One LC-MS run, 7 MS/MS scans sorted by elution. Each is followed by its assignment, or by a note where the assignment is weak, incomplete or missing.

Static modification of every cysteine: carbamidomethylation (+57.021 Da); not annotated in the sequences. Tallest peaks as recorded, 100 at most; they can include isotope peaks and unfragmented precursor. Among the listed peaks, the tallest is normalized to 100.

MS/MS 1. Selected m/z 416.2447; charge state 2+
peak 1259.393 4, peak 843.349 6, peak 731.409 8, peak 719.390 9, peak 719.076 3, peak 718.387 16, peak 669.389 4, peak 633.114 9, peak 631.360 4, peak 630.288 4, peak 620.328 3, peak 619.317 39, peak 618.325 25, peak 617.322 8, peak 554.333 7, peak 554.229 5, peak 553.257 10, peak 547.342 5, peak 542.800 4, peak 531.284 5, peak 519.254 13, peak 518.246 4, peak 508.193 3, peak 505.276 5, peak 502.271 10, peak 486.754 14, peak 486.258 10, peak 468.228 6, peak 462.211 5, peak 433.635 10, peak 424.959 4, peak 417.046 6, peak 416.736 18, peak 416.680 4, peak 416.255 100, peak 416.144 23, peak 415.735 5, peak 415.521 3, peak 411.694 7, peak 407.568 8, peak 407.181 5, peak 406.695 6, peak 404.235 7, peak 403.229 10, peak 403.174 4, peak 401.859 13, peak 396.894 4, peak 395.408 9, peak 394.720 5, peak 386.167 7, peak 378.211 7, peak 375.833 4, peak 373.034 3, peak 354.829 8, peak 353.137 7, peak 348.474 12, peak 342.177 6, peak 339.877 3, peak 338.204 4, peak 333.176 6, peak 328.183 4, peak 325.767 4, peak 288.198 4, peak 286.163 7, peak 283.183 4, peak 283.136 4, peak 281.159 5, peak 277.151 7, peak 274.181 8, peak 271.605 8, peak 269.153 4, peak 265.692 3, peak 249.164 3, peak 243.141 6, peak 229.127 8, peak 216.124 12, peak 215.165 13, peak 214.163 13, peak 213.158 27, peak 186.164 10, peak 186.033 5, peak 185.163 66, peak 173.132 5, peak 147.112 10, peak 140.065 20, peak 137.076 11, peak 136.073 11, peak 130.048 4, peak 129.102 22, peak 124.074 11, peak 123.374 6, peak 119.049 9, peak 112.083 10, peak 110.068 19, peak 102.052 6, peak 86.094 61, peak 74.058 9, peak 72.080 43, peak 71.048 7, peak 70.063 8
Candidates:
1. LVNNLMK, probability 0.80
2. anything else, probability 0.20
Fragment ions: imm(V) at 72.080, imm(L/I) at 86.094, y1-H2O at 129.102, y1 at 147.112, a2 at 185.163, b2 at 213.158, internal-NNL at 342.177, y4 at 505.276, y5 at 619.317, y6 at 718.387, y6 isotope at 719.390

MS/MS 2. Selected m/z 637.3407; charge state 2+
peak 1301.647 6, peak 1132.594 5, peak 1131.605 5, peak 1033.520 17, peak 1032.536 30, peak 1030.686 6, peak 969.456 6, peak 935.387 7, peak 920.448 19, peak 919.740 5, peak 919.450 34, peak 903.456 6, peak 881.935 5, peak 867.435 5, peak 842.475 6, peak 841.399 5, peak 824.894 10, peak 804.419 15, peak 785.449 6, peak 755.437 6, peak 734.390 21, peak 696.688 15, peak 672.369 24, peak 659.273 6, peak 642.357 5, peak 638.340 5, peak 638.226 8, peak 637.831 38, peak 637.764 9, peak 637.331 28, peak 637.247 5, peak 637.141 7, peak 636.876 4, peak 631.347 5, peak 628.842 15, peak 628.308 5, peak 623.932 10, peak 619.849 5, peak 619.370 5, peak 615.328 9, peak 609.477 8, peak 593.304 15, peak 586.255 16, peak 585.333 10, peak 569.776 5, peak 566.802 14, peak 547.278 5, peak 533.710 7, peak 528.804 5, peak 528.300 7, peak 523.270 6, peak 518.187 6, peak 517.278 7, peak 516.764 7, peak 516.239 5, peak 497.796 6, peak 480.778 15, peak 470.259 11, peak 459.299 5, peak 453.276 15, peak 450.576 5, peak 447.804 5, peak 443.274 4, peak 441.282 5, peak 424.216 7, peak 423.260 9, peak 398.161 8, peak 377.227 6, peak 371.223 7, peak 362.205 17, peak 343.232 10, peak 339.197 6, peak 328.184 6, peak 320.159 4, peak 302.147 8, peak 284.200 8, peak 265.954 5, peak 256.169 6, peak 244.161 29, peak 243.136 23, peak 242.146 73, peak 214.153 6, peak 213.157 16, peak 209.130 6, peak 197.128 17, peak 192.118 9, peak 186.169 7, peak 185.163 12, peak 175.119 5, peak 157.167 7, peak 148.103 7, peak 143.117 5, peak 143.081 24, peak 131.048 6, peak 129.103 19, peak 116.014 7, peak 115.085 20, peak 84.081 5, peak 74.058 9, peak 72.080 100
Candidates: no reliable match

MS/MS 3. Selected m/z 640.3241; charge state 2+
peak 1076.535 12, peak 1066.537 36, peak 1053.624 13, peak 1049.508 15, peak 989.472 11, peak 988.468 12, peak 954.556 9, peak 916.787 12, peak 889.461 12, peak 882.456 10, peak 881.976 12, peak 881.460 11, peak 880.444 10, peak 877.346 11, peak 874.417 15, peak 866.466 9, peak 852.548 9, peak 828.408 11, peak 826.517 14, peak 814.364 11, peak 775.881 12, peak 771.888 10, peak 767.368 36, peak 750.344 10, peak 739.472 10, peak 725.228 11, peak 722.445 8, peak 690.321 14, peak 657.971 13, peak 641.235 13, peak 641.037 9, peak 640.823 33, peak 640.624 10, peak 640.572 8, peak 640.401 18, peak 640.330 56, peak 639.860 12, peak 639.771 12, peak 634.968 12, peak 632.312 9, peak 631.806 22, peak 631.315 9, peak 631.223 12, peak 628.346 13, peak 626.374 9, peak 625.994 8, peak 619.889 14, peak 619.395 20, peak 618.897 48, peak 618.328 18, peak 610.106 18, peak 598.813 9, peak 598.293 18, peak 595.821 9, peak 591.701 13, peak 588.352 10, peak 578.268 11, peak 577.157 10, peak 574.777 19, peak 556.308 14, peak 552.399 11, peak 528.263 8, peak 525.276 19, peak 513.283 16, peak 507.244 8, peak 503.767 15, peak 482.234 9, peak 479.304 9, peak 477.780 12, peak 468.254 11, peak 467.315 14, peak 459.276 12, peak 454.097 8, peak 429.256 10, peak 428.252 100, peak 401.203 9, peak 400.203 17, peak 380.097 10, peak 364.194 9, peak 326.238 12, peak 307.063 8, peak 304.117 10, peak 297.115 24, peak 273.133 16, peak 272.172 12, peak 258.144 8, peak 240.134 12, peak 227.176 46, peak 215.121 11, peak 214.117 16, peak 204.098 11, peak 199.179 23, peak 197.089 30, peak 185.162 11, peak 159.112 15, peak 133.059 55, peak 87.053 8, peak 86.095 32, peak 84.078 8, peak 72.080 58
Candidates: unassigned

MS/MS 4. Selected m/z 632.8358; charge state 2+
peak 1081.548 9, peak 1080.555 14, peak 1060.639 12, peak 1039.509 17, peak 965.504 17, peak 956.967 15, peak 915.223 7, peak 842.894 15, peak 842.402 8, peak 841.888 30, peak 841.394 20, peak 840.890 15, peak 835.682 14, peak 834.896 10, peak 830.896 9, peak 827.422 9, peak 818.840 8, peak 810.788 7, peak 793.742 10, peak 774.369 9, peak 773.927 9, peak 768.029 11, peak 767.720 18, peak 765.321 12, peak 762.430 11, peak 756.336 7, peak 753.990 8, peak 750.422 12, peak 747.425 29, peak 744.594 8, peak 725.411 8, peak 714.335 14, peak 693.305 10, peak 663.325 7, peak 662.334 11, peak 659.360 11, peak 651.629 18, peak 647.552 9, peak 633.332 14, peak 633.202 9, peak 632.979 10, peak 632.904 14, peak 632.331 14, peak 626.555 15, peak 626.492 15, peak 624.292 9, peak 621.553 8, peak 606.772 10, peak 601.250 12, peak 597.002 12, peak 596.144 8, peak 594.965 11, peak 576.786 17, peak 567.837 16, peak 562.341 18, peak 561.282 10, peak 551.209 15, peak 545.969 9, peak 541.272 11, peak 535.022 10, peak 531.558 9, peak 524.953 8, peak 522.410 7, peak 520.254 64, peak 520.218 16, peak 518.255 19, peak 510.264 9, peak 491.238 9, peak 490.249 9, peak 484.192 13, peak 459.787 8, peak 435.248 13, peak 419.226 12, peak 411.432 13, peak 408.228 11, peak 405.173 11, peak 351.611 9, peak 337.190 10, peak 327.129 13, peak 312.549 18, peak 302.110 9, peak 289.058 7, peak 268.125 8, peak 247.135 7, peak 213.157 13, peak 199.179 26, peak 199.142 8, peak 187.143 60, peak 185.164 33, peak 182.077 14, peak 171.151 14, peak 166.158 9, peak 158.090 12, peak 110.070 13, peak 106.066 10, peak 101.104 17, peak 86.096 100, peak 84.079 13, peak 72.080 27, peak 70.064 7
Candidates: unidentified

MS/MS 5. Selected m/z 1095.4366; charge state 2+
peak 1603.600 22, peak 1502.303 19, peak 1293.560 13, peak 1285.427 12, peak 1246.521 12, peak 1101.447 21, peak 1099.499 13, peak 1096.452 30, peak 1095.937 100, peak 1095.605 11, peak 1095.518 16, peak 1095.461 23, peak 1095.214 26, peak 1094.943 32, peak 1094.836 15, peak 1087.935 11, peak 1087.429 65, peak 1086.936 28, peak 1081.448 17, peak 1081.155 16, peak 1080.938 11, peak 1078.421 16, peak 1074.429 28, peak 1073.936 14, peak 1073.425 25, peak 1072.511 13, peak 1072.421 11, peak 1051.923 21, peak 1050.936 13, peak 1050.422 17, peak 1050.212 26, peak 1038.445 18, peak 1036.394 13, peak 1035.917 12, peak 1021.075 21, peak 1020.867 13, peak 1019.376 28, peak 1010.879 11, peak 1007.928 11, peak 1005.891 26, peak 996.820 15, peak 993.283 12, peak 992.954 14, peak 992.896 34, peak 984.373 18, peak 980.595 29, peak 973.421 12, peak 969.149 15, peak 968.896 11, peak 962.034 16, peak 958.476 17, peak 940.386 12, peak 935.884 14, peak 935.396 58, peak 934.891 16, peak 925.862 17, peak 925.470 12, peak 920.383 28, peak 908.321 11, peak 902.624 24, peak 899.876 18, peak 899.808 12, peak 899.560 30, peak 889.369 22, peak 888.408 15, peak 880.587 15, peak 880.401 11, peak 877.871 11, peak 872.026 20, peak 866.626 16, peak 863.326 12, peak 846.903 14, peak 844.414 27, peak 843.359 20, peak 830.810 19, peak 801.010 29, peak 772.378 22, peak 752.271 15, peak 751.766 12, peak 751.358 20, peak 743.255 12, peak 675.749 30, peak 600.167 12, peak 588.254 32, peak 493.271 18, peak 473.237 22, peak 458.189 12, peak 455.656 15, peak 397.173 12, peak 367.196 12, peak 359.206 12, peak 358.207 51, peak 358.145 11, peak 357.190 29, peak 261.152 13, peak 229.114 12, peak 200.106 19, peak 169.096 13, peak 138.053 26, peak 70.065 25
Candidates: unknown

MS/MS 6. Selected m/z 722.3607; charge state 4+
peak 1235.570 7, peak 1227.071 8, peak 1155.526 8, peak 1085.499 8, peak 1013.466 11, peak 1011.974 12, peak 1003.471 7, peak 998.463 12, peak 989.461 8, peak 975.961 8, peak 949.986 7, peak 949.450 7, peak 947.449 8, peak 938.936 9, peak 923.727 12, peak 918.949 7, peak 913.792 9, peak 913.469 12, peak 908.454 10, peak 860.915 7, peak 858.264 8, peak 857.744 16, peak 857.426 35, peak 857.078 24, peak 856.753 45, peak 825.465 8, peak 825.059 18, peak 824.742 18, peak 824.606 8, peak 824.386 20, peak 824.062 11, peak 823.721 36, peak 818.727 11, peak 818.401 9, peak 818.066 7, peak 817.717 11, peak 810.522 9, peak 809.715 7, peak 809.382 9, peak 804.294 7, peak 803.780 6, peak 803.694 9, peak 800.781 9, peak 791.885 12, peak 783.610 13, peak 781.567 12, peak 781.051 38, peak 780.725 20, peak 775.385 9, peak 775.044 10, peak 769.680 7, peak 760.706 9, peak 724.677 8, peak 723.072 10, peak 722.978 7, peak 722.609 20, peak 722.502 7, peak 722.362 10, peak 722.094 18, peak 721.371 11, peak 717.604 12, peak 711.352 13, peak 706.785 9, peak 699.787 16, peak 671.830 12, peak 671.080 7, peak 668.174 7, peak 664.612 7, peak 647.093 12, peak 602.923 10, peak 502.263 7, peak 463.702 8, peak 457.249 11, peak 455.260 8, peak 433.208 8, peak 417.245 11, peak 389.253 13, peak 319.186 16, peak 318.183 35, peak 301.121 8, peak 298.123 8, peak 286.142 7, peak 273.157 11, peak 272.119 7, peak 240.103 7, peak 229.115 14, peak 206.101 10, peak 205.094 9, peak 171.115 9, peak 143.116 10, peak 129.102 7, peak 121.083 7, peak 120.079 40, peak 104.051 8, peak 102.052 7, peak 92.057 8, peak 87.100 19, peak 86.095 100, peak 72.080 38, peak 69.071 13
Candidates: none found

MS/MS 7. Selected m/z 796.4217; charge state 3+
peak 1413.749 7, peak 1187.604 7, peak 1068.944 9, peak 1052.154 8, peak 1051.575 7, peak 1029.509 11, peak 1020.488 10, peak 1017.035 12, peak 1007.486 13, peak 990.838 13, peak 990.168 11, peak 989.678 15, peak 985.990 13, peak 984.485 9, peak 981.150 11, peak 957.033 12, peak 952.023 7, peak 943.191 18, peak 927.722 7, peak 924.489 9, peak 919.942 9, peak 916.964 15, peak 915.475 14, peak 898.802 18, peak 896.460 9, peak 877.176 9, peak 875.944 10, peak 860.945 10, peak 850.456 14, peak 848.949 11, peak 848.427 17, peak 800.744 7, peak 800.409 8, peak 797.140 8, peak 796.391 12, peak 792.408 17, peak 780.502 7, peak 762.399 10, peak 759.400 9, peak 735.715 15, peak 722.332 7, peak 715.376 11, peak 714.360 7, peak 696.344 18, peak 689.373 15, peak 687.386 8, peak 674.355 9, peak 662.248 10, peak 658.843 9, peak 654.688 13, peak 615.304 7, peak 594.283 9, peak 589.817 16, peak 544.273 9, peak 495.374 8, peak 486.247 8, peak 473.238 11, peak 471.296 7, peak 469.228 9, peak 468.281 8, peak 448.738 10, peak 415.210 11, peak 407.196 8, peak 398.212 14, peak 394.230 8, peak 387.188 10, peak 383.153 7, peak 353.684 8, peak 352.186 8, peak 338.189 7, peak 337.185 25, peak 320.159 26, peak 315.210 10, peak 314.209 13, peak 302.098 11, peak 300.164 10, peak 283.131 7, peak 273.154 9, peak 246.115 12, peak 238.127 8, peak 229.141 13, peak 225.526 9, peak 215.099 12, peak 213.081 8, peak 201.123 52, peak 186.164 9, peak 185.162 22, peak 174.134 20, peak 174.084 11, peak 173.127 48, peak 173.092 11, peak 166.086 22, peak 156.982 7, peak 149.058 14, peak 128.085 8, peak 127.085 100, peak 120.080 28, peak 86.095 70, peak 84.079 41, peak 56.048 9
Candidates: no confident match

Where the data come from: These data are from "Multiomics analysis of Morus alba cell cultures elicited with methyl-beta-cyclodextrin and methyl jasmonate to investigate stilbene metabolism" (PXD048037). Sample from Morus alba. Recorded for this sample: material: suspension culture cells; extract: total protein, phenol extraction, tryptic digest. Proteolytic enzyme: trypsin. Mass spectrometer 6550 iFunnel Q-TOF LC/MS, fragmentation CID.